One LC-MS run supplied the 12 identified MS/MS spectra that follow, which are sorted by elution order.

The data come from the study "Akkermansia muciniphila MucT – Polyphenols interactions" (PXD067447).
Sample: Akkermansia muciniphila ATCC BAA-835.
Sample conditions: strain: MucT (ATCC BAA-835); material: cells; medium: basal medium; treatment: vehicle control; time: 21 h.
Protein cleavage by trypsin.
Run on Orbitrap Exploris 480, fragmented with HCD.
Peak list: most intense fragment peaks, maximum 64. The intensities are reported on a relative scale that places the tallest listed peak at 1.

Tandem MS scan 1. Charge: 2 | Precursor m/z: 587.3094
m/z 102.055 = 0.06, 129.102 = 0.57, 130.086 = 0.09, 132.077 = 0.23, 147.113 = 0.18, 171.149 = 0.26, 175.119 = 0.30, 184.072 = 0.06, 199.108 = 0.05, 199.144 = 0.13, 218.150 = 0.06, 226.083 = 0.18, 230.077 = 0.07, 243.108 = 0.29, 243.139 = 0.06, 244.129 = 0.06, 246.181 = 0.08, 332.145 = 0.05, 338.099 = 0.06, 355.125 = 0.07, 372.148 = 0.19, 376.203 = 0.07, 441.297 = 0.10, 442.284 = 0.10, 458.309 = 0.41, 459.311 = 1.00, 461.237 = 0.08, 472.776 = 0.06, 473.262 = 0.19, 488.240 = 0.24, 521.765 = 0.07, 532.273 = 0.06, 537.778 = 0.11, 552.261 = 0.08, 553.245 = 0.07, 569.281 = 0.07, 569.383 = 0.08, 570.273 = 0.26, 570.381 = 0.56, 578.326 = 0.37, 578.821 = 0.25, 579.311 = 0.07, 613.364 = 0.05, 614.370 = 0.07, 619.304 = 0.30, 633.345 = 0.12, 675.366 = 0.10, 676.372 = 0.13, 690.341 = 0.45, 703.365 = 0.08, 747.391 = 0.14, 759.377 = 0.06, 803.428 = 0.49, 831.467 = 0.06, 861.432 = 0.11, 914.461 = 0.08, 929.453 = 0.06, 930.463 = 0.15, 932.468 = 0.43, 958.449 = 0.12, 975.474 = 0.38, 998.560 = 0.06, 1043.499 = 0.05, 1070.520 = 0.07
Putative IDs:
- VVNNNGSWKR (prob. 90%)
Modifications: none
Mass error: -0.7 ppm
Intensity explained: 17%
Neutral mass: 1172.604 Da
Labelled peaks:
171.15: a2
175.12: y1
199.14: b2
488.24: y8++
537.78: y9++
633.35: y5
747.39: y6
861.43: y7
958.45: y8-NH3
975.47: y8
Likely co-fragmented peptide: NQELASANEAK, 2+, precursor 587.79. Ions: y1 147.11, y2 218.15, b2 243.11, b3 372.15, y4 461.24, y5 532.27, y6 619.30, y7 690.34, y8 803.43, y9 932.47

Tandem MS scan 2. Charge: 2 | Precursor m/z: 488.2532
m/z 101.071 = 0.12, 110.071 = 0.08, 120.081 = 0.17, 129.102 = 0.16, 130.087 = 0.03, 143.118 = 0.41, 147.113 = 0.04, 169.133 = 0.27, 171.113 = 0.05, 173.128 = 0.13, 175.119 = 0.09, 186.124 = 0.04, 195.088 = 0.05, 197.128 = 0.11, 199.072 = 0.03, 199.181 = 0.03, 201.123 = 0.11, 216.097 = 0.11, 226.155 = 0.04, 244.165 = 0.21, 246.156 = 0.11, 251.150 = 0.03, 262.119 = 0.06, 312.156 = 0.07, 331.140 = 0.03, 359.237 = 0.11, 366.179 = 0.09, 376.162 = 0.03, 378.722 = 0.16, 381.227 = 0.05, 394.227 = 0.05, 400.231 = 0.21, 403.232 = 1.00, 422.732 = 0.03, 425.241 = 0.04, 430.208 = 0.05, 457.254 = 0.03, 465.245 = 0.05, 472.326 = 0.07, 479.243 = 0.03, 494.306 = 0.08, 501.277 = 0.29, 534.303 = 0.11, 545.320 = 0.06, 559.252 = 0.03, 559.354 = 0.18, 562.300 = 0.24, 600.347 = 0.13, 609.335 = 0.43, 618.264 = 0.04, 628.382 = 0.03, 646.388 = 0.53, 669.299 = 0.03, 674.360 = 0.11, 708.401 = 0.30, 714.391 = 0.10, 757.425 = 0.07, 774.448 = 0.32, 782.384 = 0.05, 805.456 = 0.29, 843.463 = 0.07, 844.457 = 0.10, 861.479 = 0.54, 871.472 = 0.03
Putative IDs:
- GGFNVTPAGR (prob. 90%)
Modifications: none
Mass error: -1.6 ppm
Intensity explained: 13%
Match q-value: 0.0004
Neutral mass: 974.492 Da
Labelled peaks:
120.08: Imm-F
175.12: y1
262.12: b3
376.16: b4
400.23: y4
501.28: y5
559.25: b6-NH3
600.35: y6
714.39: y7
Likely co-fragmented peptide: GIPVDIHPK, 2+, precursor 488.29. Ions: y1 147.11, b2 171.11, y2 244.17, y3 381.23, y4 494.31, y5 609.34, y6 708.40, y7 805.46

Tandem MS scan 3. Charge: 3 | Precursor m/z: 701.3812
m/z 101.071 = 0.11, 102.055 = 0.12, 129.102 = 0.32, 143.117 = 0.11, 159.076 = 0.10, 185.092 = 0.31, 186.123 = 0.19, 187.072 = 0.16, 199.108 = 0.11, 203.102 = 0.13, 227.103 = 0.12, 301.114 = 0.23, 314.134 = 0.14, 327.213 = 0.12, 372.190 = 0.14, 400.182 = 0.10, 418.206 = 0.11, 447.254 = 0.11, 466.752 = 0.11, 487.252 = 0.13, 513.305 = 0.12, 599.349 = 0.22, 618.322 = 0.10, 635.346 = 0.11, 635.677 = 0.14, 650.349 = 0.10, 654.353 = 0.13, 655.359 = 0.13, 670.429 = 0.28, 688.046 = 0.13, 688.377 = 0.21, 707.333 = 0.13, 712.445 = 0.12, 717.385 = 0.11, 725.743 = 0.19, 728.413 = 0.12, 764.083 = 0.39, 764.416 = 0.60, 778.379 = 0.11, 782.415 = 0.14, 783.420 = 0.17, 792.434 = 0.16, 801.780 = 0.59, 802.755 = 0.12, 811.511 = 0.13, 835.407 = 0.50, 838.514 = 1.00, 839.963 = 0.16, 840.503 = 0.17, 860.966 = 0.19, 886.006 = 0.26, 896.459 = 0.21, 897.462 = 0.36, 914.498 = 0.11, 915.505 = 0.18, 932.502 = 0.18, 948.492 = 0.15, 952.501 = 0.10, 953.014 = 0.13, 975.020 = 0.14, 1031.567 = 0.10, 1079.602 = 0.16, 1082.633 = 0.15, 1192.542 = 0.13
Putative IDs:
- AGKKDLVVVDELGSSDKWR (prob. 90%)
Modifications: none
Mass error: +2.4 ppm
Intensity explained: 15%
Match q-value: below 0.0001
Neutral mass: 2101.122 Da
Labelled peaks:
101.07: a2
102.06: Imm-E
418.21: y7++
513.31: b10++
654.35: b13-NH3++
712.45: b7
778.38: y6
811.51: b8
835.41: y7
914.50: y16-H2O++
948.49: y8
1192.54: y10
Likely co-fragmented peptide: AVRPTEQNPEGGIQEINGPIHISNVK, 4+, precursor 700.12. Ions: b3 327.21, y4 447.25, b7 782.42, b8 896.46

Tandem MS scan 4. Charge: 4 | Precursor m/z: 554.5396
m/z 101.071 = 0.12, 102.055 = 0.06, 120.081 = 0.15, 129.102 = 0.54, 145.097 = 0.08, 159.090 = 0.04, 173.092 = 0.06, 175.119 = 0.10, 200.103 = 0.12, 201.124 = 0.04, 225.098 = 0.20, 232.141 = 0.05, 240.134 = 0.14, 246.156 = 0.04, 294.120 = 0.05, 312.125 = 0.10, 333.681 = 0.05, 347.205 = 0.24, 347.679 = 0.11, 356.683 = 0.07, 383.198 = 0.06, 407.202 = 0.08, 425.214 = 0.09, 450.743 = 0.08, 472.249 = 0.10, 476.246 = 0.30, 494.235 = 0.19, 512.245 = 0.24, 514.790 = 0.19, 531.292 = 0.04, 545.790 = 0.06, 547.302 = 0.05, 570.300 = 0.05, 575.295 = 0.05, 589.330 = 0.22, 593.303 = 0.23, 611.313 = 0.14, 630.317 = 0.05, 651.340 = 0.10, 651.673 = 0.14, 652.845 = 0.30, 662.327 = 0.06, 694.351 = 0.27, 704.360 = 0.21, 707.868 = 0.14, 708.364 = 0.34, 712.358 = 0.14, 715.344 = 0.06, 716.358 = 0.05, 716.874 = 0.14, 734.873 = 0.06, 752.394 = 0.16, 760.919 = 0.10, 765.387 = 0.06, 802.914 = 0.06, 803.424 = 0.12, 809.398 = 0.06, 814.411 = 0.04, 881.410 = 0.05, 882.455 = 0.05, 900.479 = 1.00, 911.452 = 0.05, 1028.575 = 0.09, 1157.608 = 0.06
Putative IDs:
- SHSISVTAQFEKPVDLETAR (prob. 99%)
Modifications: none
Mass error: +0.6 ppm
Intensity explained: 76%
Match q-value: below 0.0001
Neutral mass: 2214.129 Da
Labelled peaks:
101.07: Imm-Q
102.06: Imm-E
120.08: Imm-F
145.10: int TA-CO
173.09: int TA
175.12: y1
200.10: int AQ
201.12: int SI
225.10: b2
246.16: y2
294.12: b3-H2O
347.21: y3
347.68: b7-H2O++
356.68: b7++
383.20: b8-H2O++
407.20: b4-H2O
425.21: b4
450.74: y8++
476.25: y4
494.24: b5-H2O
512.25: b5
514.79: y9++
570.30: y10-H2O++
589.33: y5
593.30: b6-H2O
611.31: b6
652.85: y11++
694.35: b7-H2O
704.36: y6
707.87: y12-H2O++
708.36: y12-NH3++
712.36: b7
716.87: y12++
752.39: y13++
765.39: b8-H2O
802.91: y14++
803.42: y7
900.48: y8
911.45: b9
1028.58: y9
1157.61: y10

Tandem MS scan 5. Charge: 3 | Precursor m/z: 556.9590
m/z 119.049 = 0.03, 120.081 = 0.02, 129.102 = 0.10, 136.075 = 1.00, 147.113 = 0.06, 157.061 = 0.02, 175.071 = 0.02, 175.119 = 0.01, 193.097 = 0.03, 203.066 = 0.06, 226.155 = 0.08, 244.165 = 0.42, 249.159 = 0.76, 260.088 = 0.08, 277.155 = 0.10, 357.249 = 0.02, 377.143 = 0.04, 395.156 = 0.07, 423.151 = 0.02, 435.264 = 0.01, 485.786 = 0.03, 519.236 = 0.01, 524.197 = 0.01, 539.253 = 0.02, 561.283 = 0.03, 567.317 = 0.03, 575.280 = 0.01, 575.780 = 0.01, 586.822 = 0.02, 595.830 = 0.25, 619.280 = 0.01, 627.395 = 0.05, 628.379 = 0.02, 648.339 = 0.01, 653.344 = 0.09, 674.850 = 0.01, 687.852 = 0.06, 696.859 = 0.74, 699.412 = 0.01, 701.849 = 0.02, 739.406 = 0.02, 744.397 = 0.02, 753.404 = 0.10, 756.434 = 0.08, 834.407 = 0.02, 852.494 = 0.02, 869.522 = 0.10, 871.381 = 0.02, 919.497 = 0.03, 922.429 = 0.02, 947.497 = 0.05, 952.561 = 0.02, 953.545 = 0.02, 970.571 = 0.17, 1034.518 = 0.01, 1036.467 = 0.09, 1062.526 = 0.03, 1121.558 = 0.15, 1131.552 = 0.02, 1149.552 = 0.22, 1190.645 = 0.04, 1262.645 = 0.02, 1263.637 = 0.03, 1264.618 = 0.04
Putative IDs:
- YISDGYTLERNLPK (prob. 99%)
Modifications: none
Mass error: +2.0 ppm
Intensity explained: 80%
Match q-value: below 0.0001
Neutral mass: 1667.855 Da
Labelled peaks:
129.10: y1-H2O
136.08: Imm-Y
147.11: y1
175.07: int SD-CO
203.07: int SD
226.16: y2-H2O
244.17: y2
249.16: a2
260.09: int SDG
277.16: b2
357.25: y3
423.15: int SDGY
435.26: y7++
485.79: y8++
567.32: y9++
586.82: y10-H2O++
595.83: y10++
627.40: y5
653.34: y11++
687.85: y12-H2O++
696.86: y12++
739.41: y6-NH3
744.40: y13-H2O++
753.40: y13++
756.43: y6
852.49: y7-NH3
869.52: y7
952.56: y8-H2O
953.55: y8-NH3
970.57: y8
1190.65: y10

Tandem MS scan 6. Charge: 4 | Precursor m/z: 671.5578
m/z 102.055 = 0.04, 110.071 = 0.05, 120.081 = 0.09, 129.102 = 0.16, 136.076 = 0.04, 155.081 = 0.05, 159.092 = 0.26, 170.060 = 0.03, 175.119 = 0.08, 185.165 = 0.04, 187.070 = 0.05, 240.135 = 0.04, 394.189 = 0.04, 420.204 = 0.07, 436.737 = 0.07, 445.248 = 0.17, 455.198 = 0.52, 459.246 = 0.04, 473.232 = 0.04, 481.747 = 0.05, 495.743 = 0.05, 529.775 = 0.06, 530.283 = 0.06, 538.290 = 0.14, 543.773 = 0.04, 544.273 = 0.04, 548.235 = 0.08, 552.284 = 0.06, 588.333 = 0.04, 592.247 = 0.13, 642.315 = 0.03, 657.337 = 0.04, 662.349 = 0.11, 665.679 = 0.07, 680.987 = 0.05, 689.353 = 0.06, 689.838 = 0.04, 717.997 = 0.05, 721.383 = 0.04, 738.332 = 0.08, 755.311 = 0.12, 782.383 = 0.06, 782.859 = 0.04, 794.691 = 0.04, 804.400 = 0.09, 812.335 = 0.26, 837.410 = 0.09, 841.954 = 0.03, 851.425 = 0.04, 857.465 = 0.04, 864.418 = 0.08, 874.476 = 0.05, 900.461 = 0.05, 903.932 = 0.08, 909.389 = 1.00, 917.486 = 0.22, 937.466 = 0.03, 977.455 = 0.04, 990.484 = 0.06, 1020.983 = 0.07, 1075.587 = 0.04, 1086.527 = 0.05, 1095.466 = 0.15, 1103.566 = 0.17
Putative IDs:
- EGVNNESFNEWHERDVVNLCHR (prob. 90%)
Modifications: none
Mass error: +1.0 ppm
Intensity explained: 16%
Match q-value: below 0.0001
Neutral mass: 2682.202 Da
Labelled peaks:
102.06: a1
110.07: Imm-H
120.08: Imm-F
159.09: Imm-W
175.12: y1
187.07: b2
642.32: y5
680.99: y16+++
689.35: y11++
782.38: y12++
903.93: y14++
937.47: y8-H2O
977.46: y15++
1020.98: y16++
Likely co-fragmented peptide: KDKNGNFIWPGYGDNMR, 3+, precursor 671.32. Ions: y3 420.20, y5 592.25, y6 755.31, b7 804.40, y7 812.34, y8 909.39, b8 917.49, y9 1095.47, b9 1103.57

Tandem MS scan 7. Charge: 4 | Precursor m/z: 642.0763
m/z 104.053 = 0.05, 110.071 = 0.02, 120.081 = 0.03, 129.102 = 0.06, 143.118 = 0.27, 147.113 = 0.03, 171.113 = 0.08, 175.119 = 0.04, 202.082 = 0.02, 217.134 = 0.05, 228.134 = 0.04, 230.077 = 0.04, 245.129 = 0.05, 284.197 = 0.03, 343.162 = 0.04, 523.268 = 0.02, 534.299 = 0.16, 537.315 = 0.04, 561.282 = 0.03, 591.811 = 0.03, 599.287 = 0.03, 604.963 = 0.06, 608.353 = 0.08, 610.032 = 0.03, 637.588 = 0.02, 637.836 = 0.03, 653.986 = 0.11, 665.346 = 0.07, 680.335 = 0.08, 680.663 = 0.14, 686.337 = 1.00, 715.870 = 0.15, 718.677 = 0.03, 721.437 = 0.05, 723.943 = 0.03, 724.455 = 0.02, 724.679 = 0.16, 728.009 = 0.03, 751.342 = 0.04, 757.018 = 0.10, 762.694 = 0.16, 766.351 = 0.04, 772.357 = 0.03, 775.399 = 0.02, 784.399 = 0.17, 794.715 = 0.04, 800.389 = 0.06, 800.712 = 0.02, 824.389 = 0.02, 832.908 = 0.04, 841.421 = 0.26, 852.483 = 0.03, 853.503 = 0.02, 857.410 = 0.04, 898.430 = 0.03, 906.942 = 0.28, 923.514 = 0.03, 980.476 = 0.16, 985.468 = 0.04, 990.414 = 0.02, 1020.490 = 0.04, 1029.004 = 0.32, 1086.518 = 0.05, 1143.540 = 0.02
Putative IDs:
- MDKQSTDHKEETLVAMLASFRK (prob. 90%)
Modifications: none
Mass error: +1.3 ppm
Intensity explained: 10%
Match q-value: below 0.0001
Neutral mass: 2564.276 Da
Labelled peaks:
104.05: Imm-M
110.07: Imm-H
120.08: Imm-F
129.10: y1-H2O
147.11: y1
217.13: y3-NH3++
537.32: y4
608.35: y5
721.44: y6
772.36: b13++
852.48: y7
857.41: b15++
923.51: y8

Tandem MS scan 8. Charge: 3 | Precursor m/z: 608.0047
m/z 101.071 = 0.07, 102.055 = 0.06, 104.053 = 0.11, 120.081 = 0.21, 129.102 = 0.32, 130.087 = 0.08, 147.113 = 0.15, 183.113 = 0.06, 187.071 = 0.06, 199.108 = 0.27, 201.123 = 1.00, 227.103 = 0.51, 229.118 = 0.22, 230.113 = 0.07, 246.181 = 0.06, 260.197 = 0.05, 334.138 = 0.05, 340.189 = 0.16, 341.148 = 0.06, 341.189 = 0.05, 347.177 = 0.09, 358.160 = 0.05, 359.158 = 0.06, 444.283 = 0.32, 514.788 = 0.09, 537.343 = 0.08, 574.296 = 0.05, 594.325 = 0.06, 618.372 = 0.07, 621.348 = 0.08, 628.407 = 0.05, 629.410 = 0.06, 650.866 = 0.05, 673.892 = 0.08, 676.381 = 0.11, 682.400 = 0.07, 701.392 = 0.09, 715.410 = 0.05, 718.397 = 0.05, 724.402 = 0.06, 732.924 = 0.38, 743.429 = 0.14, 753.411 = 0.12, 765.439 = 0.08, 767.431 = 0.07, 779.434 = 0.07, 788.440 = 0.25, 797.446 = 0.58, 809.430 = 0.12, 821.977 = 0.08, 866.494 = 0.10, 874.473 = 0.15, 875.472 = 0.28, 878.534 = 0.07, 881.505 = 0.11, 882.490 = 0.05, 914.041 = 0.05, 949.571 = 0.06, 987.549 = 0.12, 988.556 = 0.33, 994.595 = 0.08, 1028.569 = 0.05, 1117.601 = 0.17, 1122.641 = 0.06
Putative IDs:
- DLETQIQKLTDKYVK (prob. 99%)
Modifications: none
Mass error: +2.1 ppm
Intensity explained: 45%
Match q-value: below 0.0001
Neutral mass: 1820.992 Da
Labelled peaks:
101.07: Imm-Q
102.06: Imm-E
129.10: y1-H2O
130.09: y1-NH3
147.11: y1
201.12: a2
229.12: b2
246.18: y2
341.15: int ETQ-H2O
358.16: b3
359.16: int ETQ
537.34: y4
618.37: y10++
673.89: y11-NH3++
682.40: y11++
732.92: y12++
753.41: y6
788.44: y13-H2O++
797.45: y13++
866.49: y7
994.60: y8
1122.64: y9

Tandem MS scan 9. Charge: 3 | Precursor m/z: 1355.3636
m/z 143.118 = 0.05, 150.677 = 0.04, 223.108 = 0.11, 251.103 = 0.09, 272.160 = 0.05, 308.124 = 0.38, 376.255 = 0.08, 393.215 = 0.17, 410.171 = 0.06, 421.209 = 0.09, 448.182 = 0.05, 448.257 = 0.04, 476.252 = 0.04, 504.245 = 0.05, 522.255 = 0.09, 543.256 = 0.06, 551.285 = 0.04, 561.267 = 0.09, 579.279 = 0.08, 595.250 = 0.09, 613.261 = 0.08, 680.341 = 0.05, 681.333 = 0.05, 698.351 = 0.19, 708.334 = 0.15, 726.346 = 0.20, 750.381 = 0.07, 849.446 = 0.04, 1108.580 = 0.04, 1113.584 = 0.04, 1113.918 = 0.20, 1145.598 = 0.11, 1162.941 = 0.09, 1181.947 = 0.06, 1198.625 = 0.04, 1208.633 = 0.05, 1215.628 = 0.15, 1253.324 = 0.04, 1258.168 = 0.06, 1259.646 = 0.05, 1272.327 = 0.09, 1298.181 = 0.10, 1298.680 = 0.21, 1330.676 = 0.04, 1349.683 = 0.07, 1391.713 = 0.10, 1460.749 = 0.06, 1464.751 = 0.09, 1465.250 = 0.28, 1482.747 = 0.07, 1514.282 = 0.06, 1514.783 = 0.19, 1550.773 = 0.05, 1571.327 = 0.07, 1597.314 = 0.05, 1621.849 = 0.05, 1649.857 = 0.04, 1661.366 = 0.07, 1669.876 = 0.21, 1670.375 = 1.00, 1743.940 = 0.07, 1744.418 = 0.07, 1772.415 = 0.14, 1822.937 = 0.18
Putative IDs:
- SYGITGFPTLVFADAQGRPVHTVVGYANPAQVMQDTKK (prob. 90%)
Modifications: none
Mass error: +1.6 ppm
Intensity explained: 52%
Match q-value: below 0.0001
Neutral mass: 4063.069 Da
Labelled peaks:
223.11: a2
251.10: b2
272.16: int GIT
308.12: b3
376.26: y3
393.22: a4
421.21: b4
504.25: b5-H2O
522.26: b5
551.29: a6
561.27: b6-H2O
579.28: b6
698.35: a7
708.33: b7-H2O
726.35: b7
750.38: y6
849.45: y7
1145.60: y10
1198.63: y22++
1259.65: y11
1298.18: y24++
1298.68: y24++ M+1
1330.68: y12
1349.68: precursor-NH3+++
1464.75: y27++
1465.25: y27++ M+1
1514.28: y28++
1514.78: y28++ M+1
1550.77: y14
1649.86: y15
1661.37: y31-NH3++
1669.88: y31++

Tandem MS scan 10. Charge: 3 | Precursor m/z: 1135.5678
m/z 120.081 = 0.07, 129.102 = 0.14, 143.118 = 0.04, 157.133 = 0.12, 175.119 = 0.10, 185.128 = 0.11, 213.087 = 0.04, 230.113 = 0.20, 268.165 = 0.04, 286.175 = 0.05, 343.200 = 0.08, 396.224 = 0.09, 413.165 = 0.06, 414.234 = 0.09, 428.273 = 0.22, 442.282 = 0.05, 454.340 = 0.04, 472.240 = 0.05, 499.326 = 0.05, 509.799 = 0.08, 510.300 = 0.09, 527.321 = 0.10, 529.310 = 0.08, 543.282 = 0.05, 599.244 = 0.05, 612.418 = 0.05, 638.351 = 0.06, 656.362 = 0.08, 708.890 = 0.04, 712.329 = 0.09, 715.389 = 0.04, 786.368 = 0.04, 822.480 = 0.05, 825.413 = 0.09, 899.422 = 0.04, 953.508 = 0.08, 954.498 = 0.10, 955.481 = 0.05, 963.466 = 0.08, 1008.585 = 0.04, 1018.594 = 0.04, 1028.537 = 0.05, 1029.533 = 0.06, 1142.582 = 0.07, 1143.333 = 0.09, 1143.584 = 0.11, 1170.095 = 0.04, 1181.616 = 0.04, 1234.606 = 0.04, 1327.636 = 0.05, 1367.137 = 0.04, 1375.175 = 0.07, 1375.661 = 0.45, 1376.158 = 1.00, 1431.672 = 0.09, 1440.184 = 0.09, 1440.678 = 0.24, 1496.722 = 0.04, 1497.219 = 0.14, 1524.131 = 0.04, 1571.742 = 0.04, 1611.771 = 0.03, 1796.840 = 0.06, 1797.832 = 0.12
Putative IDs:
- ALTQLEPGEEWLLKPEPSEDNPCLWSPGIR (prob. 90%)
Modifications: none
Mass error: +1.7 ppm
Intensity explained: 32%
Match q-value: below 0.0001
Neutral mass: 3403.682 Da
Labelled peaks:
157.13: a2
175.12: y1
185.13: b2
268.17: b3-H2O
286.18: b3
343.20: int LTQ
396.22: b4-H2O
413.17: int EPGE
414.23: b4
442.28: y4
472.24: int TQLE
499.33: a5
510.30: b5-NH3
527.32: b5
529.31: y5
599.24: int PGEEW
638.35: b6-H2O
656.36: b6
712.33: int PGEEWL
715.39: y6
1028.54: y9
1029.53: y9 M+1
1142.58: y10
1375.18: y24++
1796.84: y16
1797.83: y16 M+1

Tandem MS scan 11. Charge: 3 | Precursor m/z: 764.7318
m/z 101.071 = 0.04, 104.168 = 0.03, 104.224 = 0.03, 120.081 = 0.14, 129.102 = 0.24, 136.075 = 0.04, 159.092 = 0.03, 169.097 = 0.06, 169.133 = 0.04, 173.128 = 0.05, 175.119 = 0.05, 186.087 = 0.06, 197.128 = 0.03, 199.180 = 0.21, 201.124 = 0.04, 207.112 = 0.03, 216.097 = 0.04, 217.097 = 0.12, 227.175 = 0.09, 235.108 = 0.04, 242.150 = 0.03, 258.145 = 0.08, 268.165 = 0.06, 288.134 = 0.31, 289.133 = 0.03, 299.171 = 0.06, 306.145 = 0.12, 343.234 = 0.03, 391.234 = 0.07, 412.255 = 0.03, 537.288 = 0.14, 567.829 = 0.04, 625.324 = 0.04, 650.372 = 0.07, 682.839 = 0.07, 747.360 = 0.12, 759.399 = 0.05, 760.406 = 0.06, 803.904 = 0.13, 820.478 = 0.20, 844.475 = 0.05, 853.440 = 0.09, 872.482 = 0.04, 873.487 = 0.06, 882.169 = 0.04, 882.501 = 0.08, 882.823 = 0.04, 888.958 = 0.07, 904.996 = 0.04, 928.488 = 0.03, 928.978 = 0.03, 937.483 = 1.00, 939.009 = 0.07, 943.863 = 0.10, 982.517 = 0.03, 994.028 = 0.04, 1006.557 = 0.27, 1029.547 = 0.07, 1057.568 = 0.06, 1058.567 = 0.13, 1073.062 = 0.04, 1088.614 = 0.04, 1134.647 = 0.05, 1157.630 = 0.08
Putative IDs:
- FSALPAVIEAMYAPELRGNSR (prob. 99%)
Modifications: none
Mass error: +0.1 ppm
Intensity explained: 47%
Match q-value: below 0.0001
Neutral mass: 2291.174 Da
Labelled peaks:
120.08: Imm-F
136.08: Imm-Y
169.10: int PA
175.12: y1
207.11: a2
217.10: b2-H2O
235.11: b2
268.17: int PAV
288.13: b3-H2O
306.15: b3
682.84: y12++
747.36: y13++
803.90: y14++
853.44: y15++
888.96: y16++
928.49: y8
928.98: y17-NH3++
937.48: y17++
982.52: y9-NH3
994.03: y18++
1029.55: y19++
1073.06: y20++
Likely co-fragmented peptide: ILGQLNAGDLFRGLTPAALKWGILPAGHR, 4+, precursor 764.69. Ions: b2 227.18, b4 412.26, y5 537.29, y6 650.37, y8 820.48, y9 1006.56, y10 1134.65

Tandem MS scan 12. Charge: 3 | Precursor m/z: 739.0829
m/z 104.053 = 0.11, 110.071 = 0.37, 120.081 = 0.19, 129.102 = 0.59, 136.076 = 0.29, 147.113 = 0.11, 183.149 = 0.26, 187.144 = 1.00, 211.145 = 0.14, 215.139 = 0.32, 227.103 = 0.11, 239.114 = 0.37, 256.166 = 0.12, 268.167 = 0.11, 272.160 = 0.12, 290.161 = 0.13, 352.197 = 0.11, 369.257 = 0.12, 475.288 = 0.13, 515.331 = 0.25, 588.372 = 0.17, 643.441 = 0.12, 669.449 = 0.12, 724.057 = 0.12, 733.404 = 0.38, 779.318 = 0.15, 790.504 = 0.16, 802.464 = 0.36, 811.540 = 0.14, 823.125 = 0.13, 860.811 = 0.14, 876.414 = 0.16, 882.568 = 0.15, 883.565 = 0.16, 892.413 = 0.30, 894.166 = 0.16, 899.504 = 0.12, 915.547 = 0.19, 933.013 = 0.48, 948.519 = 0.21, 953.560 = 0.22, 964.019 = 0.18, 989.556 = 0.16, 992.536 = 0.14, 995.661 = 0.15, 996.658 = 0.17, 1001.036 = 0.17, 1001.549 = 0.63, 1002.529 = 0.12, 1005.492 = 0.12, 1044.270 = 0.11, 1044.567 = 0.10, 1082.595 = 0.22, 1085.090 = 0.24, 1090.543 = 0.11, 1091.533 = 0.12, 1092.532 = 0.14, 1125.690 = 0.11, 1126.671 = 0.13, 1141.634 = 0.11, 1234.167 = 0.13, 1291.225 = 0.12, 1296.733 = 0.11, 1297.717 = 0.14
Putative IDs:
- TLGFELEKGDPLLDVLSAAVK (prob. 90%)
Modifications: none
Mass error: +5.5 ppm
Intensity explained: 32%
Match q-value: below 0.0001
Neutral mass: 2214.227 Da
Labelled peaks:
120.08: Imm-F
129.10: y1-H2O
147.11: y1
187.14: a2
215.14: b2
272.16: b3
475.29: y5
588.37: y6
733.40: precursor-NH3+++
802.46: y8
915.55: y9
964.02: y18-NH3++
992.54: y19-NH3++
1090.54: b10
1125.69: y11
Likely co-fragmented peptide: HTLPEGLATTLEYFKGILGR, 3+, precursor 739.41. Ions: b2 239.11, b3 352.20, y5 515.33, y8 953.56, y9 1082.60, y11 1296.73